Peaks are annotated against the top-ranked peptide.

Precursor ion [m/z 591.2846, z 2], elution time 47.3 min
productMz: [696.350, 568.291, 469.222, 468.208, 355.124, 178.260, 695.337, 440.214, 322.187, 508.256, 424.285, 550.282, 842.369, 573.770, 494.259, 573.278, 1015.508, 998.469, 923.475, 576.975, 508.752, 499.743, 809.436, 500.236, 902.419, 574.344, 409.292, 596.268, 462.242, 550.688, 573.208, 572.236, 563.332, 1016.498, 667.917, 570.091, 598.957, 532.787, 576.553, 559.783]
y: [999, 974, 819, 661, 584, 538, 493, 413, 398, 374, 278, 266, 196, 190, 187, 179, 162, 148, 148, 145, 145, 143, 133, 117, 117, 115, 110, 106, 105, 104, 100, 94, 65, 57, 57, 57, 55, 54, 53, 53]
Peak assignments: 322.187 -> y2 +RF, 469.222 -> y3 +M(+15.99), 568.291 -> y4 +V, 696.350 -> y5 +Q, 809.436 -> y6 +L, 923.475 -> y7 +N, 462.242 -> y7 2+, 550.282 -> y4-H2O, 355.124 -> b3-H2O, 468.208 -> b4-H2O, 596.268 -> b5-H2O, 695.337 -> b6-H2O, 842.369 -> b7-H2O, 998.469 -> b8-H2O, 499.743 -> b8-H2O 2+, 500.236 -> b8-NH3 2+
Sequence: EENLQVM(+15.99)RF, near certain, 99%
Modifications: oxidation on M7
Calculated monoisotopic mass: 1180.5547 Da
Precursor error: -0.0 ppm
Share of listed intensity explained: 63%
Cleavages seen: 6 of 8
Protein: Kinesin-like protein KIF23 (KIF23, Q02241)
Position in protein: 421-429
Taxon: Homo sapiens

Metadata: Sample source (organism): Homo sapiens. Prep note: protease digestion skipped. MS2 spectra: CID, acquired on Orbitrap Fusion Lumos.